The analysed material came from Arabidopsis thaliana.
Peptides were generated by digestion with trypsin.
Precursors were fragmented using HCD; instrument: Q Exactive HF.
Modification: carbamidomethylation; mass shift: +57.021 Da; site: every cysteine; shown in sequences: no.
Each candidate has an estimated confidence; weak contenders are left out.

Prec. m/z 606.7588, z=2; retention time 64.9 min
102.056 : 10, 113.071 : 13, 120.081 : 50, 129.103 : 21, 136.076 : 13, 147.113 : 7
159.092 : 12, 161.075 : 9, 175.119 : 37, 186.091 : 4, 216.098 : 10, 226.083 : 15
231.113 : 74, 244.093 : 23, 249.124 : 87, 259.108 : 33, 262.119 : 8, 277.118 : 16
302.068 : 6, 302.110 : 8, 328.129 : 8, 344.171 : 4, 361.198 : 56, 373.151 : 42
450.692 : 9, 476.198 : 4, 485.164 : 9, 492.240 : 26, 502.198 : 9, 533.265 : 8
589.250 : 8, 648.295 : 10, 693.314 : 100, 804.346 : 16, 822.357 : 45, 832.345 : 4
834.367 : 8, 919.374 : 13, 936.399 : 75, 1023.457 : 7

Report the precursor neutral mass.
Take the m/z, subtract 1.00728, multiply what remains by 2, and you get 1211.503 Da.

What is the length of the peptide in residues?
9 amino acid residues.

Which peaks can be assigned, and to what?
175.119  y1
361.198  y2
492.240  y3
693.314  y5
822.357  y6
936.399  y7
277.118  b2
344.171  y2-NH3
589.250  y4-NH3
804.346  y6-H2O
919.374  y7-NH3
259.108  b2-H2O
373.151  b3-H2O
502.198  b4-H2O
102.056  a1
249.124  a2
216.098  internal-NE-CO
226.083  internal-NE-H2O
244.093  internal-NE
262.119  internal-FN
120.081  Imm-F
159.092  Imm-W

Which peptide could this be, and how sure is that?
EFNESNMWR - 99%

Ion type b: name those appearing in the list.
b2.

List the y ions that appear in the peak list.
y1, y2, y3, y5, y6 and y7.